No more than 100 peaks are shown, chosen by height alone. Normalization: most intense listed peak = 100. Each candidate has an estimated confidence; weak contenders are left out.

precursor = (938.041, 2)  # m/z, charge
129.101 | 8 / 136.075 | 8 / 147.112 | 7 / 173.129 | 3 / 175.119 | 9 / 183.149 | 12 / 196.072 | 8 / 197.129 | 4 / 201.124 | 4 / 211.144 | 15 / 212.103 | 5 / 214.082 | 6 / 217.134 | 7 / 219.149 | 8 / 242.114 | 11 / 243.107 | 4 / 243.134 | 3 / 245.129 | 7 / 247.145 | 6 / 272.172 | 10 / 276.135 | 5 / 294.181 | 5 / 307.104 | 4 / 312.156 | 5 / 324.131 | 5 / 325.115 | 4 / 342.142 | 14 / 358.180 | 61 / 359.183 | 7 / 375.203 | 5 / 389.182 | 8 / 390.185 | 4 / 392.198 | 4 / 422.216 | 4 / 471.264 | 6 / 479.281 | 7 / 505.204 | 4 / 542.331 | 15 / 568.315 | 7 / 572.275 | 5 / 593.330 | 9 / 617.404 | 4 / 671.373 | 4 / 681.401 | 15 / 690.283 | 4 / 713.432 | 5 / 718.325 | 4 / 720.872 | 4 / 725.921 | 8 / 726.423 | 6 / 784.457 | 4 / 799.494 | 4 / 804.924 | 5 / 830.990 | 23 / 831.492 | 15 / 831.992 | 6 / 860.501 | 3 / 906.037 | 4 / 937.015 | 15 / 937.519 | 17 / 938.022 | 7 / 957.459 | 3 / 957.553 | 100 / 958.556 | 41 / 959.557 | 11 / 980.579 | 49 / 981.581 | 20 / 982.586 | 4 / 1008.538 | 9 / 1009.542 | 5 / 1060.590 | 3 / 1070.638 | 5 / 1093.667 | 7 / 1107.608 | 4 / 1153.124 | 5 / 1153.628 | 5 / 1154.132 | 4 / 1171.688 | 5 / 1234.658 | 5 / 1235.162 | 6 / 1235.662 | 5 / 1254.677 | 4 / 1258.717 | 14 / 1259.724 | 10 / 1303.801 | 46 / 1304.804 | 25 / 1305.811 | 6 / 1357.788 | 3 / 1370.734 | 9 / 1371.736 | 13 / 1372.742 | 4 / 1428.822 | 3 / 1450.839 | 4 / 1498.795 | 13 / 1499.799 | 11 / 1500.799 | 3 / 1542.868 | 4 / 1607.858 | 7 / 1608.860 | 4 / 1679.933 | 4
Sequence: DVPIM(ox)PLLPVIEPAQVK
Reliability: 0.99
Lower-ranked matches: -
Modifications: oxidation on M5
Monoisotopic mass: 1874.0587 Da
Bonds covered: 10 of 16
Protein match: BcDNA.GH08312 (Sap-r, Q9Y125)
Species: Drosophila melanogaster
Observed mass: 1874.067 Da
Order taken from the database: D1-V2, P6-L7, P9-V10, P13-V16
Labelled peaks: 358.18 = int. PIM(ox) | 980.58 = y9 | 1303.80 = y12 | 1304.80 = y12 iso1 | 830.99 = y15²⁺ | 981.58 = y9 iso1 | 831.49 = y15²⁺ iso1 | 542.33 = y5 | 681.40 = int. PIM(ox)PLL | 129.10 = y1-H2O | 725.92 = y13²⁺ | 359.18 = int. PIM(ox) iso1 | 1093.67 = y10 | 147.11 = y1 | 568.32 = int. PIM(ox)PL | 831.99 = y15²⁺ iso2 | 726.42 = y13²⁺ iso1 | 1305.81 = y12 iso2 | 471.26 = int. IM(ox)PL | 312.16 = b3 | 572.28 = b5 | 1450.84 = y13 | 906.04 = precursor-CH4SO²⁺ | 982.59 = y9 iso2 | 784.46 = y7 | 671.37 = y6

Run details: The biological source of the sample is Drosophila melanogaster. Enzyme: trypsin. MS2 spectra: HCD, acquired on Q Exactive Plus.